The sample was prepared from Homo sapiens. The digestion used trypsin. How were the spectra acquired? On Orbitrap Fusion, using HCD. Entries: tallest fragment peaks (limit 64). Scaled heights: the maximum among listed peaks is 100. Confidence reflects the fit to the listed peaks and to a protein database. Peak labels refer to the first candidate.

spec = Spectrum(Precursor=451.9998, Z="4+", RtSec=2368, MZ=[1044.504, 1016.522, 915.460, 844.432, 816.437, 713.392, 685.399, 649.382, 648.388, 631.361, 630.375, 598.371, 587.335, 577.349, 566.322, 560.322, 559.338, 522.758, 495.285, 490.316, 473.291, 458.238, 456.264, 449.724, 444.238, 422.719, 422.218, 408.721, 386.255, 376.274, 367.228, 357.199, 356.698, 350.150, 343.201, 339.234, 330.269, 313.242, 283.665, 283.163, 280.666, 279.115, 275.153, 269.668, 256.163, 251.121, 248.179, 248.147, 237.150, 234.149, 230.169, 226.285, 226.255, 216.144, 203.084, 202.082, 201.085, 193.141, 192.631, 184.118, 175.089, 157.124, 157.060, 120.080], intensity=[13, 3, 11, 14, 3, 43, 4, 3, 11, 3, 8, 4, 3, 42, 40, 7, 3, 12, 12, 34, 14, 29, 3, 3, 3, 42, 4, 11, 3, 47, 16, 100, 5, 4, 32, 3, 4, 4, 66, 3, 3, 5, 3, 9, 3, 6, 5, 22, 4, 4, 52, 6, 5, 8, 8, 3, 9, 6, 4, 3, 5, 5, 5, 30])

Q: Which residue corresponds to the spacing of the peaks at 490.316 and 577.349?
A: Spacing 87.033 -> serine (S), residue mass 87.032.

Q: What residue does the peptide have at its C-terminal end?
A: Lysine, symbol K.

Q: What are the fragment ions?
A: [(376.274, "y1"), (490.316, "y2"), (577.349, "y3"), (648.388, "y4"), (367.228, "b1"), (184.118, "b1++"), (495.285, "b2"), (248.147, "b2++"), (566.322, "b3"), (283.665, "b3++"), (713.392, "b4"), (357.199, "b4++"), (844.432, "b5"), (422.719, "b5++"), (915.460, "b6"), (458.238, "b6++"), (1044.504, "b7"), (522.758, "b7++"), (473.291, "y2-NH3"), (237.150, "y2-NH3++"), (559.338, "y3-H2O"), (560.322, "y3-NH3"), (280.666, "y3-NH3++"), (630.375, "y4-H2O"), (631.361, "y4-NH3"), (275.153, "b3-NH3++"), (449.724, "b6-NH3++"), (339.234, "a1"), (685.399, "a4"), (816.437, "a5"), (175.089, "internal-MA-CO"), (201.085, "internal-AE"), (202.082, "internal-SN"), (203.084, "internal-MA"), (251.121, "internal-FM-CO"), (279.115, "internal-FM"), (350.150, "internal-AFM"), (120.080, "F immonium"), (230.169, "cleaved tag")]

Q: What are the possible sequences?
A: (+229.16)-HQAFMAELASNK(+229.16) (confidence 99%)